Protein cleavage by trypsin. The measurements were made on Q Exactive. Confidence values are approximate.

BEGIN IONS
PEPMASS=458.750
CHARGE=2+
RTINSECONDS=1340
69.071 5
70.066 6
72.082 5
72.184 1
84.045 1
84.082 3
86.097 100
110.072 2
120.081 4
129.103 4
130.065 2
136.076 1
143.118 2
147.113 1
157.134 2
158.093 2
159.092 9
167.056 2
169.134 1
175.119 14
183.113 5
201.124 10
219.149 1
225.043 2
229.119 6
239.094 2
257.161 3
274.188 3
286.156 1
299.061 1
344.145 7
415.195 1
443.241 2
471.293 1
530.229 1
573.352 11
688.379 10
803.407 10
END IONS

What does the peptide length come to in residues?
Residue count: 7.

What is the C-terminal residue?
Residue: arginine (R).

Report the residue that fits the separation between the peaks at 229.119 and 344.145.
A residue mass of 115.027, that of aspartate (D), matches the observed gap of 115.026.

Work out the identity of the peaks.
175.119,y1
274.188,y2
573.352,y4
688.379,y5
803.407,y6
229.119,b2
344.145,b3
158.093,y1-NH3
257.161,y2-NH3
443.241,y3-NH3
201.124,a2
286.156,int(WV)
530.229,int(DDIW)
72.082,Imm-V
86.097,Imm-L/I
159.092,Imm-W

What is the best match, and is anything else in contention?
1. IDDIWVR 99%

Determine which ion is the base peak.
m/z 86.097 represents Imm-L/I, namely the immonium ion of leucine or isoleucine.

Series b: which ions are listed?
b2 and b3.

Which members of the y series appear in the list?
y1, y2, y4, y5 and y6.